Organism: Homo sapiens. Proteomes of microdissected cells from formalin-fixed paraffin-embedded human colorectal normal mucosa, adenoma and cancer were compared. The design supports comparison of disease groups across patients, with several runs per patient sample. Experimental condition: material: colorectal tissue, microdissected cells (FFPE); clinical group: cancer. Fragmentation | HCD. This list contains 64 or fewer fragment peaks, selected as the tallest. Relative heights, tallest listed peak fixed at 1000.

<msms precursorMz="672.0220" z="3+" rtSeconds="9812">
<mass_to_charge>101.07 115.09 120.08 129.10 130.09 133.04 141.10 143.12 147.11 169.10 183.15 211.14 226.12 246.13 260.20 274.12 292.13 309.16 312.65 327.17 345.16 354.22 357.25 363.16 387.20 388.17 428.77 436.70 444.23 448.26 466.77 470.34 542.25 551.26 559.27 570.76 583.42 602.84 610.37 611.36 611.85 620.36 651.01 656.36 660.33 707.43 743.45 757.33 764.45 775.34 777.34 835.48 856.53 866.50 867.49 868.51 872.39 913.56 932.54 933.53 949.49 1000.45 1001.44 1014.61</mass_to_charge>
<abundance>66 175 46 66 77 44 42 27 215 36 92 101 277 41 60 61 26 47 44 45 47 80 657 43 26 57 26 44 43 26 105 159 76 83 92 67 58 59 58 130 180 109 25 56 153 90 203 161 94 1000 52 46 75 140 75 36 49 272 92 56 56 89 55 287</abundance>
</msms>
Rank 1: ERC(+57.02)ITDPQTGLC(+57.02)LLPLK
Match probability: 99%
PTMs: carbamidomethylation on C3 and carbamidomethylation on C12
Molecular formula: C86H148N24O27S2
Monoisotopic mass: 2013.0387 Da
Bonds covered: 12 of 16
Organism: Homo sapiens
Observed mass: 2013.044 Da
Order taken from the database: E1-I4, T5-D6
Assigned peaks: 147.11: y1, 260.20: y2, 357.25: y3, 470.34: y4, 583.42: y5, 743.45: y6, 856.53: y7, 428.77: y7^2, 913.56: y8, 1014.61: y9, 620.36: y11^2, 559.27: b4, 775.34: b6, 388.17: b6^2, 872.39: b7, 436.70: b7^2, 1000.45: b8, 551.26: b9^2, 129.10: y1-18, 130.09: y1-17, 611.36: y11-18^2, 611.85: y11-17^2, 542.25: b4-17, 757.33: b6-18, 570.76: b10-18^2, 183.15: int(LP-28), 211.14: int(LP), 226.12: int(PQ), 246.13: int(C(+57.02)I-28), 274.12: int(C(+57.02)I), 309.16: int(PQT-18), 327.17: int(PQT), 387.20: int(LC(+57.02)L), 444.23: int(GLC(+57.02)L), 101.07: immonium Q, 133.04: immonium C(cam)